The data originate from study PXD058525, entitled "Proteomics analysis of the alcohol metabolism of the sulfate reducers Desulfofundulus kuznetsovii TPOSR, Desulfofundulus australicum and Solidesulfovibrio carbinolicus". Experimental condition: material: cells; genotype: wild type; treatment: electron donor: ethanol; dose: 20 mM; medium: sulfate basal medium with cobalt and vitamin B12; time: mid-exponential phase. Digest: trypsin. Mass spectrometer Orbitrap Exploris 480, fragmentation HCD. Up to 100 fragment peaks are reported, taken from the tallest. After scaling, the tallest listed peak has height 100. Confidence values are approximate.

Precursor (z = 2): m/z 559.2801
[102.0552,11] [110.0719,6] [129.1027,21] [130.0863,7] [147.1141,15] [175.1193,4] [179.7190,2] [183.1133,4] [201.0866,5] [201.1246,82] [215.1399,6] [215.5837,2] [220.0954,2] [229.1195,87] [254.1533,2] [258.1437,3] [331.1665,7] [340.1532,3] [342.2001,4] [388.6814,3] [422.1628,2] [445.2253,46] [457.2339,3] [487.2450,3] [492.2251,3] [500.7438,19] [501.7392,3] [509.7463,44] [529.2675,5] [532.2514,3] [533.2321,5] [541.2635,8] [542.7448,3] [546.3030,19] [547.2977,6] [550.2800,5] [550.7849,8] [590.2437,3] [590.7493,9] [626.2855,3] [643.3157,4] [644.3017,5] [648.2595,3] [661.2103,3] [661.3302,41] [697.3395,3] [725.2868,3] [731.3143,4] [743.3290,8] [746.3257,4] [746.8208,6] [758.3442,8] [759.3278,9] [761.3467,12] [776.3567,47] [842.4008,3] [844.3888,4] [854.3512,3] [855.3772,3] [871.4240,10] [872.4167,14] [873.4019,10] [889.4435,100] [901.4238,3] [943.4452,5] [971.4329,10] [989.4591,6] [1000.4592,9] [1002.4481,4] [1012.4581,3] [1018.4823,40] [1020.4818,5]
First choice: VELDDRNEK
Probability correct: 99%
Elemental formula: C45H76N14O19 | Calculated monoisotopic mass: 1116.5411 Da | Matched intensity: 76% | Bond coverage: 7 of 8 | Precursor neutral mass: 1116.546 Da
Marked peaks: imm E 102.0552; y1-H2O 129.1027; y1-NH3 130.0863; y1 147.1141; a2 201.1246; b2 229.1195; y2-H2O 258.1437; y5 2+ 331.1665; b3 342.2001; y6 2+ 388.6814; y7 2+ 445.2253; b4 457.2339; y8-H2O 2+ 500.7438; y8 2+ 509.7463; y4-NH3 529.2675; y4 546.3030; parent-H2O 2+ 550.2800; y5-H2O 643.3157; y5-NH3 644.3017; y5 661.3302; y6-H2O 758.3442; y6-NH3 759.3278; y6 776.3567; b7 842.4008; y7-H2O 871.4240; y7-NH3 872.4167; y7 889.4435; y8 1018.4823